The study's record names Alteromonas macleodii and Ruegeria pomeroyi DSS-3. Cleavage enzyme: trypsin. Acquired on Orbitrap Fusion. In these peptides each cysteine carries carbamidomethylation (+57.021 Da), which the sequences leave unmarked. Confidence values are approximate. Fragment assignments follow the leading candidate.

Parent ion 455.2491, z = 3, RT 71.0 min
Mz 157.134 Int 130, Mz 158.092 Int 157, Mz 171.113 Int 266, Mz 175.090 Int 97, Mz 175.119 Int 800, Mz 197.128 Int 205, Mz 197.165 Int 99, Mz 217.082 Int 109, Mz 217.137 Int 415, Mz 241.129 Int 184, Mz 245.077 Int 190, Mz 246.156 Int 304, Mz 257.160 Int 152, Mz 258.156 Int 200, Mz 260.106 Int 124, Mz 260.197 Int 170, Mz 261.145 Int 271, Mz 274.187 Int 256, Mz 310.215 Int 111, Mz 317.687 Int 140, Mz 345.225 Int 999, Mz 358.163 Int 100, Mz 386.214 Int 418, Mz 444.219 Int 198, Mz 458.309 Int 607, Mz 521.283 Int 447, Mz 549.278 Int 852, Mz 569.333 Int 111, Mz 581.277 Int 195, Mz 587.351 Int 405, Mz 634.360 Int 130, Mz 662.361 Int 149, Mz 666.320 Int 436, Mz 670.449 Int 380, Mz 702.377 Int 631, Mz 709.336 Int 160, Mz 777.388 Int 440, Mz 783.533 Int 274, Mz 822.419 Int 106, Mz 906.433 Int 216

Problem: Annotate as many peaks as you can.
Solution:
y1: 175.119
y2: 274.187
y3: 345.225
y4: 458.309
y5: 587.351
y6: 702.377
b2: 258.156
b3: 386.214
b4: 549.278
b5: 662.361
b6: 777.388
b7: 906.433
y1-NH3: 158.092
y2-NH3: 257.160
b2-NH3: 241.129
a4: 521.283
internal-DE-CO: 217.082
internal-DE: 245.077
internal-LDE: 358.163

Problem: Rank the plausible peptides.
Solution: TRQYLDELAVR (high)
Probable co-eluting peptide: GIAMGLIQHGPDR, charge 3, m/z 455.57; its peaks: b2 171.113, y4 444.219, y5 581.277, y6 709.336, y7 822.419